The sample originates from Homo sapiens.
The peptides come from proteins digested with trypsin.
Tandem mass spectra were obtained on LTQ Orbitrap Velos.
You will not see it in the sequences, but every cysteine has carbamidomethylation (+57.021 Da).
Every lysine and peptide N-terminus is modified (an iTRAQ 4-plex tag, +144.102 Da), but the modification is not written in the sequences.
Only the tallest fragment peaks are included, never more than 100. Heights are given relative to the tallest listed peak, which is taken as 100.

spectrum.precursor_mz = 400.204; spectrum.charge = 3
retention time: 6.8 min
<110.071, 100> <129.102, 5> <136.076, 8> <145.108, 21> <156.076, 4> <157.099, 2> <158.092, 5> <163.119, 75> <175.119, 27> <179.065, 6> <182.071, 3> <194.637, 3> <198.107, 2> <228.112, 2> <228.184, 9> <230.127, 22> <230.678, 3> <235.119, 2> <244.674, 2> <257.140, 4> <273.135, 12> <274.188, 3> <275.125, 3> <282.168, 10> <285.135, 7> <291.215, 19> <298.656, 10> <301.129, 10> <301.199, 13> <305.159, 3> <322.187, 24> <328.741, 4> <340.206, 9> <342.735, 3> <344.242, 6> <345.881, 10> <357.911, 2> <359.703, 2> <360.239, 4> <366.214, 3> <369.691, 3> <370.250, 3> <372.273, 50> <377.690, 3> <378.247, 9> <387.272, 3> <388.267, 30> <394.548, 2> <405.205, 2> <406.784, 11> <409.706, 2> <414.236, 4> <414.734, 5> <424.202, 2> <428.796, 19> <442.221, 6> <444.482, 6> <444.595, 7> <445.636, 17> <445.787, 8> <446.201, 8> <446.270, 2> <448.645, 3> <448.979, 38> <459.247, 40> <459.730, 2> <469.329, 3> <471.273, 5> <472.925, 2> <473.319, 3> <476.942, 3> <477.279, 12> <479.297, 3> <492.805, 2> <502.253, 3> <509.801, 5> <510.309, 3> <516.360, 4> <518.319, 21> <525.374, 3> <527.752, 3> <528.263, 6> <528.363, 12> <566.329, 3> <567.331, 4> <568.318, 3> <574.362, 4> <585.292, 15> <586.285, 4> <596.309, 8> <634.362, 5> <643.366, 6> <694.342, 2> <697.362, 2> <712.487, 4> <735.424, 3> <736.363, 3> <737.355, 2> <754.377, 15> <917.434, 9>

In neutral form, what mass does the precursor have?
Evaluating 3 × (m/z − 1.00728) gives 1197.590 Da.

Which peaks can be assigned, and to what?
175.119 = y(1)+ +R, 322.187 = y(2)+ +F, 459.247 = y(3)+ +H, 230.127 = y(3)++, 596.309 = y(4)+ +H, 298.656 = y(4)++, 754.377 = y(6)+ +GT, 377.690 = y(6)++, 917.434 = y(7)+ +Y, 282.168 = b(1)+ +H, 502.253 = b(3)+ +YG, 158.092 = y(1)-NH3+, 305.159 = y(2)-NH3+, 442.221 = y(3)-NH3+, 736.363 = y(6)-H2O+, 737.355 = y(6)-NH3+, 585.292 = b(4)-H2O+, 110.071 = immonium H, 136.076 = immonium Y, 145.108 = tag ion

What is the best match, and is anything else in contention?
HYGTHHFR (confident, 99%)